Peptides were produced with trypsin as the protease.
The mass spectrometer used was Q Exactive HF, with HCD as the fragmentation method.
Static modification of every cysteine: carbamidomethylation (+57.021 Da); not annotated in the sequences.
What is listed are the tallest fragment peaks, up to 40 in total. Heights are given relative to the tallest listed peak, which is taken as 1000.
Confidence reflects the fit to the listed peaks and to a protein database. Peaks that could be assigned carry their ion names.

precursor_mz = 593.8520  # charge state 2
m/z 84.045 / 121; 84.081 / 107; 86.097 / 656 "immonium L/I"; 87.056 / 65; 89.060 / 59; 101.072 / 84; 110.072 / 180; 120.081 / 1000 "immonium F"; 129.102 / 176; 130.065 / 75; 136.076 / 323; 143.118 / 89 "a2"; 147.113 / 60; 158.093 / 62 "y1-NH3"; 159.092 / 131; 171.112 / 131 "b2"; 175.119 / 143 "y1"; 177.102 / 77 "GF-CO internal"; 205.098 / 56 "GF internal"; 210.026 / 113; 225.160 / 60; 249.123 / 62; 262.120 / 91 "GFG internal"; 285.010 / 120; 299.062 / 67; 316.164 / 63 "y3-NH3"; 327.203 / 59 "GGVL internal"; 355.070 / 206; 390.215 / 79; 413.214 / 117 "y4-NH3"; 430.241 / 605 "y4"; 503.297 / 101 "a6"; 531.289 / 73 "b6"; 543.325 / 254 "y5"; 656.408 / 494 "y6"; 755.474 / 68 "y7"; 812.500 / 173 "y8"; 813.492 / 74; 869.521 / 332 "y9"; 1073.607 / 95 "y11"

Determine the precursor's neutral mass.
By the relation M = (m/z − 1.00728) × 2, M is 1185.689 Da.

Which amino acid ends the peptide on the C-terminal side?
R = arginine.

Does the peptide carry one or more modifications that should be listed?
No, none to report.

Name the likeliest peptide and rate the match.
LGFGGVLIPTGR - 99%

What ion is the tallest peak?
The ion immonium F gives the peak at m/z 120.081; it corresponds to the immonium ion of phenylalanine.

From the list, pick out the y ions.
y1, y4, y5, y6, y7, y8, y9 and y11.

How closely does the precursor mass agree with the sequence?
Error +2.1 ppm vs. calculated m/z 593.8508.